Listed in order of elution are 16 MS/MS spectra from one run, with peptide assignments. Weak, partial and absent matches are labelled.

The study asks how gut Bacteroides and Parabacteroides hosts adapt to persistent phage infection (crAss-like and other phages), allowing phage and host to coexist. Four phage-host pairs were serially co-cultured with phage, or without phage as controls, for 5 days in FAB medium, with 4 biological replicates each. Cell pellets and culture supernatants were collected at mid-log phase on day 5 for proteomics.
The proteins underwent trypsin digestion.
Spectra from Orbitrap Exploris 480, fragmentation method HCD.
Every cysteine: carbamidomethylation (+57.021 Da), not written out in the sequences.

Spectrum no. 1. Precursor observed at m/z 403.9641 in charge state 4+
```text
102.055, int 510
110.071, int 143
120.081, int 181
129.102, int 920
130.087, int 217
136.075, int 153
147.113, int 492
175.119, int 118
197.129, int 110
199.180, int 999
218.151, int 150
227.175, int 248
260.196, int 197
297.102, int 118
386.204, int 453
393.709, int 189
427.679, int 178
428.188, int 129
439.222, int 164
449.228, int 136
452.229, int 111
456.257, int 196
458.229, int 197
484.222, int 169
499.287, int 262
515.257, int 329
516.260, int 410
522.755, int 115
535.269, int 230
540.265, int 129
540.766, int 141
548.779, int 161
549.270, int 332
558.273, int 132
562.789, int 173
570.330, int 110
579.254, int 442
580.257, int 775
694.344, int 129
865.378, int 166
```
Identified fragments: none
First choice: none found

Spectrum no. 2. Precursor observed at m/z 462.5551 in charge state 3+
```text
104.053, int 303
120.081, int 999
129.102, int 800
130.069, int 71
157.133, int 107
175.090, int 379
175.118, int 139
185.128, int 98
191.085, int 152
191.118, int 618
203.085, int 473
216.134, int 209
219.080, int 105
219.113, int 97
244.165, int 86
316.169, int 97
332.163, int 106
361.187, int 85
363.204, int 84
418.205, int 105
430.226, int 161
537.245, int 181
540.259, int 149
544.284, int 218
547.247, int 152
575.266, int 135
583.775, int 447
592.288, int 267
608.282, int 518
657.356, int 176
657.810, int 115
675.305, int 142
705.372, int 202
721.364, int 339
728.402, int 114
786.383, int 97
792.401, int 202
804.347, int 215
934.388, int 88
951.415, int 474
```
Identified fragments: 120.081 (imm. F) | 191.118 (a2) | 951.415 (y7) | 583.775 (y9++) | 804.347 (y6) | 547.247 (y4) | 540.259 (y8++) | 675.305 (y5) | 175.118 (y1) | 575.266 (y9-NH3++) | 418.205 (y3) | 219.113 (b2) | 934.388 (y7-NH3) | 363.204 (int(FSK))
First choice: AFSKFEQENER picked at isotope +1
Reliability: firm
Bonds covered: 8 of 10
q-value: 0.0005

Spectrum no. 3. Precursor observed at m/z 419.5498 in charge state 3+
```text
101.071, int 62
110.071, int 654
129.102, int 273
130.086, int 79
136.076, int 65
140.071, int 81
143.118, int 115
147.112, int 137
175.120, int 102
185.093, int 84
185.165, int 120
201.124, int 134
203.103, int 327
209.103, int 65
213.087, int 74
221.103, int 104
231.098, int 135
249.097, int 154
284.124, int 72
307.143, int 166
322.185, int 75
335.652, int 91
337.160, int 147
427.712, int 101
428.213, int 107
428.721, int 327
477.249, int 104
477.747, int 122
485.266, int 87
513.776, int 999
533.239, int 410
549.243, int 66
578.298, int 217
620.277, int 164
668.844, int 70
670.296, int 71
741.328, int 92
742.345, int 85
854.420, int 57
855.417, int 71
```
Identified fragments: 513.776 (y10++) | 203.103 (a2) | 428.721 (b9++) | 578.298 (y11++) | 231.098 (b2) | 477.747 (b10++ isotope) | 477.249 (b10++) | 175.120 (y1) | 485.266 (y9++) | 213.087 (b2-H2O)
First choice: TEGLGAGNRPER
Reliability: firm
Bonds covered: 6 of 11
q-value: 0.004
Peptide ends: one end was not made by the enzyme

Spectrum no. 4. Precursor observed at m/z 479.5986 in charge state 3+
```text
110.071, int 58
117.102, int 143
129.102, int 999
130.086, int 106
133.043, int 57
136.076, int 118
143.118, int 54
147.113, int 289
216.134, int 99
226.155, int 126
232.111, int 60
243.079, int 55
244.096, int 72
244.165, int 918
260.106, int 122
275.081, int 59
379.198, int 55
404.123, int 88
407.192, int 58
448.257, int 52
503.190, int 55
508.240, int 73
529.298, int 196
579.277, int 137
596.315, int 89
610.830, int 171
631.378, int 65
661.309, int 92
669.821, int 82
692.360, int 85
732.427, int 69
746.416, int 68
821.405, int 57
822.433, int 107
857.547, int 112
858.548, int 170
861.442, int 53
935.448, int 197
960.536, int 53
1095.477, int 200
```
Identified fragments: 129.102 (y1-H2O) | 147.113 (y1) | 529.298 (y10++) | 610.830 (y11++) | 136.076 (imm. Y) | 130.086 (y1-NH3) | 216.134 (b2) | 732.427 (y7) | 631.378 (y6) | 379.198 (b3) | 960.536 (y9)
First choice: SKYPDLTGKVAEK picked at isotope +1
Reliability: firm
Bonds covered: 6 of 12
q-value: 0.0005

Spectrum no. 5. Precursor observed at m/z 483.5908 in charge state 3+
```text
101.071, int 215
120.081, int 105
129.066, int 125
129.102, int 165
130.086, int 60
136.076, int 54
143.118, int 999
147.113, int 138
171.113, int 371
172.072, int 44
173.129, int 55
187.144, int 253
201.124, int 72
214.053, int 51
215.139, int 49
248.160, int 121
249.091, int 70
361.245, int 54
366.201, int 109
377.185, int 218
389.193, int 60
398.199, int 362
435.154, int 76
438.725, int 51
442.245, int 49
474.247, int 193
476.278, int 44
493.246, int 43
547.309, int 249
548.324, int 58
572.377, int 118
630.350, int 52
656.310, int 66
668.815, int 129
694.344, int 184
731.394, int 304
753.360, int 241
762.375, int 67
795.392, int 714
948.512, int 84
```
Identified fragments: 101.071 (a2) | 129.102 (y1-H2O) | 147.113 (y1) | 129.066 (b2) | 248.160 (y2) | 572.377 (y5) | 120.081 (imm. F) | 948.512 (y8) | 130.086 (y1-NH3)
First choice: GAGNTVNFDPVKTK picked at isotope +1
Reliability: good
Bonds covered: 5 of 13
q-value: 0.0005

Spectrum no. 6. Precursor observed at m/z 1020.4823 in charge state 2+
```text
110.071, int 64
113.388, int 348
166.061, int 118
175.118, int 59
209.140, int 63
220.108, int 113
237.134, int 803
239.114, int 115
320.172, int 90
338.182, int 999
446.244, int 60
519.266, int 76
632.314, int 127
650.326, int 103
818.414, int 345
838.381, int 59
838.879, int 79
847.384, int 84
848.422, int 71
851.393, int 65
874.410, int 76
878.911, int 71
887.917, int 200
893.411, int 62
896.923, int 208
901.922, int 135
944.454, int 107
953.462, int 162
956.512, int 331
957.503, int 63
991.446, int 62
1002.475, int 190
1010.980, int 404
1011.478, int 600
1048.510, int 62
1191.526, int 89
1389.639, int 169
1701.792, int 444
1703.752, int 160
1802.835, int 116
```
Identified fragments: 338.182 (b3) | 237.134 (b2) | 1011.478 (precursor-NH3++) | 1701.792 (y16) | 1010.980 (precursor-H2O++) | 896.923 (b17++) | 887.917 (b17-H2O++) | 1389.639 (y13) | 953.462 (b18++) | 901.922 (y17++) | 632.314 (b6-H2O) | 1802.835 (y17) | 239.114 (int(HT)) | 944.454 (b18-H2O++) | 650.326 (b6) | 320.172 (b3-H2O) | 1191.526 (b11) | 847.384 (b16++) | 838.879 (b16-NH3++) | 851.393 (y16++) | 110.071 (imm. H) | 209.140 (a2) | 1048.510 (y10) | 991.446 (b9) | 893.411 (y17-NH3++) | 838.381 (b16-H2O++)
First choice: VHTPNTPEDEAKDTGTVID picked at isotope +1
Reliability: good
Bonds covered: 8 of 18
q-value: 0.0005

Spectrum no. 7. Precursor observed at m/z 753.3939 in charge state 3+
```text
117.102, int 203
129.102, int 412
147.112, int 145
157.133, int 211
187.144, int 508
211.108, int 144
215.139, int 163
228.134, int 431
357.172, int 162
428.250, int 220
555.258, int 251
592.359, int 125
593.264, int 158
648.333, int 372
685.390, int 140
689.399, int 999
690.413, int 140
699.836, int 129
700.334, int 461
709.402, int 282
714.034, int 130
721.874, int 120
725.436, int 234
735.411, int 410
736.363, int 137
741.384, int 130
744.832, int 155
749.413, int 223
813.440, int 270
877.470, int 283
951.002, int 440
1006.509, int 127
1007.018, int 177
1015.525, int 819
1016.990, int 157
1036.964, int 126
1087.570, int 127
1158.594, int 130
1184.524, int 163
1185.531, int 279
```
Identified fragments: 1015.525 (y17++) | 951.002 (y16++) | 228.134 (b2) | 877.470 (y15++) | 813.440 (y14++) | 749.413 (y13++) | 1007.018 (y17-NH3++) | 357.172 (b3) | 211.108 (b2-NH3) | 1006.509 (y17-H2O++)
First choice: VQEFQQQADSLPKNIAERR picked at isotope +1
Reliability: good
Bonds covered: 5 of 18
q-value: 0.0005

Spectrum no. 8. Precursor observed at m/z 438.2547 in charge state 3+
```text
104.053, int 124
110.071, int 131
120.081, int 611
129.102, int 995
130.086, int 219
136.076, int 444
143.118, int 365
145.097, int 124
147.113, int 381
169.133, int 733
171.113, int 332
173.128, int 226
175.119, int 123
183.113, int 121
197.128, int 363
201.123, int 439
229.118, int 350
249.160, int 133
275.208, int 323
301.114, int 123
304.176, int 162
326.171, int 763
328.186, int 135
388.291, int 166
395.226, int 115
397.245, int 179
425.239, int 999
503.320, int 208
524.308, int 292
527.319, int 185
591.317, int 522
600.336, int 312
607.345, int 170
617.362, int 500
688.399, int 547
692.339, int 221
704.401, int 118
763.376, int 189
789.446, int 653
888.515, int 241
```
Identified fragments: 425.239 (b4) | 129.102 (y1-H2O) | 326.171 (b3) | 169.133 (a2) | 789.446 (y7) | 688.399 (y6) | 617.362 (y5) | 201.123 (int(VT)) | 147.113 (y1) | 197.128 (b2) | 229.118 (int(VE)) | 275.208 (y2) | 600.336 (y5-NH3) | 524.308 (b5) | 888.515 (y8) | 173.128 (int(VT-CO)) | 130.086 (y1-NH3) | 503.320 (y4) | 397.245 (a4) | 607.345 (b6-H2O) | 388.291 (y3) | 328.186 (int(VEV)) | 301.114 (int(AND)) | 183.113 (int(VT-H2O)) | 395.226 (y7++)
First choice: PVEVVTANDIKK
Reliability: firm
Bonds covered: 10 of 11
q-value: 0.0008
Peptide ends: one end was not made by the enzyme

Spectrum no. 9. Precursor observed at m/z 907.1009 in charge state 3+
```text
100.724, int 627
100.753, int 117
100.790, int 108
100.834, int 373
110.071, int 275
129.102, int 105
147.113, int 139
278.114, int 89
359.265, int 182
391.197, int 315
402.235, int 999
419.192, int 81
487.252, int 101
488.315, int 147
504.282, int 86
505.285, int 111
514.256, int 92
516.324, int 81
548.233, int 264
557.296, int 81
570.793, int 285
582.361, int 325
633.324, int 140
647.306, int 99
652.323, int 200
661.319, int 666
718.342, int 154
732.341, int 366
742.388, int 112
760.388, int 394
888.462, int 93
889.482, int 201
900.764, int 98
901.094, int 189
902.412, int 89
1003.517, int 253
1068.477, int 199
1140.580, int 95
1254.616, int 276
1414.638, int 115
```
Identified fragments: 732.341 (b12++) | 582.361 (y5) | 570.793 (b10++) | 1254.616 (y11) | 110.071 (imm. H) | 1003.517 (b9) | 652.323 (b11++) | 1068.477 (b18++) | 901.094 (precursor-NH3+++ isotope) | 147.113 (y1) | 1414.638 (y12) | 742.388 (y6) | 129.102 (y1-H2O) | 900.764 (precursor-NH3+++) | 1140.580 (b10) | 902.412 (b15++)
First choice: LIRYEGEAAHYCPNETACPPQIK picked at isotope +2
Reliability: good
Bonds covered: 8 of 22
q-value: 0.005

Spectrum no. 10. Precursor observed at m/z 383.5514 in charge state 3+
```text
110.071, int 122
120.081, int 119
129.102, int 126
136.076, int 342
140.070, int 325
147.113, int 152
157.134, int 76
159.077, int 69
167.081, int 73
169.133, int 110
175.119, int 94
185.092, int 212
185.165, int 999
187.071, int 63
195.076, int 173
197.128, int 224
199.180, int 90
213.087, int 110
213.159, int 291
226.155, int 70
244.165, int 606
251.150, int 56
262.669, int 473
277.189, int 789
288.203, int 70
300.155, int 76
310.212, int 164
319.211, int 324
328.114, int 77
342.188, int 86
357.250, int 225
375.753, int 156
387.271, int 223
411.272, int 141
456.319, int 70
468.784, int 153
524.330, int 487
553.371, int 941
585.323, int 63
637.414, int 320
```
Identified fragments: 524.330 (y4) | 262.669 (y4++) | 319.211 (y5++) | 637.414 (y5) | 387.271 (y3) | 185.092 (a2) | 195.076 (b2-H2O) | 375.753 (y6++) | 468.784 (y8++) | 411.272 (y7++) | 110.071 (imm. H) | 213.087 (b2) | 175.119 (y1) | 328.114 (b3) | 300.155 (int(DAI)) | 288.203 (y2)
First choice: ET(-h2o)DAIIHVLR
Reliability: tentative
Also possible: E(-h2o)TDAIIHVLR, speculative; ET(-h2o)DAILHVLR, speculative

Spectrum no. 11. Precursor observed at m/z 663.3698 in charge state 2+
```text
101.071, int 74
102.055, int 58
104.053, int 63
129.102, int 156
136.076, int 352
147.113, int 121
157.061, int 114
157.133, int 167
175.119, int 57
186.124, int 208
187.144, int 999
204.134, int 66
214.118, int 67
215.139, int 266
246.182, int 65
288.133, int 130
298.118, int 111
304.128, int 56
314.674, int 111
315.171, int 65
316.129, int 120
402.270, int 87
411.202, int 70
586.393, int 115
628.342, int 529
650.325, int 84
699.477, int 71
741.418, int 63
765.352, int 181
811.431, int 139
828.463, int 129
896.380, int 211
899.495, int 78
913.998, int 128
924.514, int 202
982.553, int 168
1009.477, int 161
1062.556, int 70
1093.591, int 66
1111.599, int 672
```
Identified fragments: 187.144 (a2) | 1111.599 (y11) | 215.139 (b2) | 982.553 (y10) | 129.102 (y1-H2O) | 147.113 (y1) | 586.393 (y6) | 402.270 (y4) | 699.477 (y7) | 1062.556 (b11-H2O) | 1093.591 (y11-H2O) | 246.182 (y2) | 102.055 (imm. E)
First choice: TLEN(-nh3)GEIALGVVK
Reliability: fair

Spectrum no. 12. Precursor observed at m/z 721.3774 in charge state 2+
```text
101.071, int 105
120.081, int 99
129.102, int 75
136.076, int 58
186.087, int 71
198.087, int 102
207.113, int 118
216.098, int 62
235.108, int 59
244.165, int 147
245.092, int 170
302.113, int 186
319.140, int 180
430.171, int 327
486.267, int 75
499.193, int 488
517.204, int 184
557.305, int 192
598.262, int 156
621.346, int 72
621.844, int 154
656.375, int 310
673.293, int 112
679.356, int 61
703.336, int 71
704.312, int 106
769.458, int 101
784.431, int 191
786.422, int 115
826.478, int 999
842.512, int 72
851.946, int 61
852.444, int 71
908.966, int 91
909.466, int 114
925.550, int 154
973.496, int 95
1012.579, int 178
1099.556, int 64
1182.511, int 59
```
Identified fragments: 826.478 (y8) | 499.193 (b5-H2O) | 430.171 (b4) | 656.375 (y6) | 557.305 (y5) | 302.113 (b3) | 517.204 (b5) | 1012.579 (y10) | 245.092 (b2) | 598.262 (b6-H2O) | 925.550 (y9) | 244.165 (y2) | 673.293 (b7) | 101.071 (imm. Q) | 198.087 (int(QS-H2O)) | 769.458 (y7) | 120.081 (imm. F) | 486.267 (y4) | 129.102 (y1-H2O) | 186.087 (int(GQ)) | 216.098 (int(QS))
First choice: FN(-nh3)GQSVGIVANQPK
Reliability: tentative
Also possible: FNGQ(-nh3)SVGIVANQPK, speculative
Localization is not certain.

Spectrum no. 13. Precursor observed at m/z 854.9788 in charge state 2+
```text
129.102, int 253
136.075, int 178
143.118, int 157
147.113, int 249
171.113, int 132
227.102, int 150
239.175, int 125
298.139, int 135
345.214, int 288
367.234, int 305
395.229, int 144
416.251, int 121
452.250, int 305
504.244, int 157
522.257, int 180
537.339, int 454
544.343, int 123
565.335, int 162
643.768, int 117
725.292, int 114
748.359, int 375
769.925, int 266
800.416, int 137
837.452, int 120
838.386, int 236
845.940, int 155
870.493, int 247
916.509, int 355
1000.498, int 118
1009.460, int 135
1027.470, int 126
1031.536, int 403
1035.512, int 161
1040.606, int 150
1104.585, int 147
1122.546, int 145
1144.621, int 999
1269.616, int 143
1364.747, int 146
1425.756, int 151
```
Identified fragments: 1144.621 (y11) | 537.339 (a6) | 1031.536 (y10) | 916.509 (y9) | 452.250 (b5) | 345.214 (y3) | 769.925 (y15++) | 129.102 (y1-H2O) | 147.113 (y1) | 565.335 (b6) | 143.118 (a2) | 1425.756 (y14) | 1364.747 (b14) | 395.229 (int(IID(-h2o)A)) | 171.113 (b2) | 544.343 (y5) | 416.251 (y4)
First choice: GIID(-h2o)AILDGSIDKAPTK
Reliability: good
Bonds covered: 10 of 16
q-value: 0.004

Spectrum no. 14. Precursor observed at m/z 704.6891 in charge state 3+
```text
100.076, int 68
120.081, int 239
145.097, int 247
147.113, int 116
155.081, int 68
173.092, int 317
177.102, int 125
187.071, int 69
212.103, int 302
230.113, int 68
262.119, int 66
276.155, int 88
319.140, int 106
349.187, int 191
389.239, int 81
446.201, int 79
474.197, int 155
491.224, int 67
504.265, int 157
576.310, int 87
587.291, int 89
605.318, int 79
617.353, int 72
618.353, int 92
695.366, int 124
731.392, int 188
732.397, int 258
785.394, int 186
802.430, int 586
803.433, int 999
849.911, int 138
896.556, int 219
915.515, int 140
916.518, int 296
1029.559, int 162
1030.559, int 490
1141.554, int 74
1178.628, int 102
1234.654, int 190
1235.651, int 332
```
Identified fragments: 785.394 (y14++) | 849.911 (y15++) | 576.310 (y5) | 1141.554 (y10) | 187.071 (b2)
First choice: EGLLESEVLDSSLYGSEKR picked at isotope +1
Reliability: good
Bonds covered: 5 of 18
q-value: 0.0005

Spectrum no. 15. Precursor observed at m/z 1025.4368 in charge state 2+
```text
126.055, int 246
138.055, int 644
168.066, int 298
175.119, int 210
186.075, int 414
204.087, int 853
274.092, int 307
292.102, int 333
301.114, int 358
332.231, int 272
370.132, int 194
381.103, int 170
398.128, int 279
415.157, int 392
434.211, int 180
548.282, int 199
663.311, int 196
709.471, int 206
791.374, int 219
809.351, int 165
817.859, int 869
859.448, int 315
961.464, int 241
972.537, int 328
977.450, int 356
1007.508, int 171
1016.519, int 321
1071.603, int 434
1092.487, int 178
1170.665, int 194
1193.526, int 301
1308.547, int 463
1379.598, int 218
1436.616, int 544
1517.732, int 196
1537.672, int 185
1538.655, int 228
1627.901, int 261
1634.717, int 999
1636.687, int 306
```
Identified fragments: 1634.717 (y14) | 817.859 (y14++) | 1436.616 (y12) | 1308.547 (y10) | 415.157 (b4) | 301.114 (b3) | 977.450 (y7) | 1193.526 (y9) | 398.128 (b4-NH3) | 791.374 (y6) | 1379.598 (y11) | 175.119 (y1) | 548.282 (y4) | 663.311 (y5) | 1537.672 (y13) | 1092.487 (y8) | 809.351 (y14-NH3++)
First choice: N(deam)GQNPTGADTDWQDEMLR picked at isotope +1
Reliability: good
Bonds covered: 13 of 17

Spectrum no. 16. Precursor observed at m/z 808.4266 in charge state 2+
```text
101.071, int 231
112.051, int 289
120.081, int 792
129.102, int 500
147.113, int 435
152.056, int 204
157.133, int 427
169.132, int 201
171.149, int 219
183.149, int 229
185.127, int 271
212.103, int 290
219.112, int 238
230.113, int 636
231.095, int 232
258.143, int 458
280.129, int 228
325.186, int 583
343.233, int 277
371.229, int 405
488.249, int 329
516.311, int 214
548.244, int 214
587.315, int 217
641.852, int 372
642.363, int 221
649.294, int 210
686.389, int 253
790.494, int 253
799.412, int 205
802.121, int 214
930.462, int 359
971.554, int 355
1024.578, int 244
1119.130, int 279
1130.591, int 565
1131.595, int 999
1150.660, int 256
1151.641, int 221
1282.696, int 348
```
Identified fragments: 120.081 (imm. F) | 930.462 (y9) | 686.389 (b6) | 101.071 (imm. Q) | 280.129 (y2) | 171.149 (a2) | 548.244 (y5) | 649.294 (y6) | 799.412 (precursor-H2O++)
First choice: VVPVQYPLATGPNFN
Reliability: fair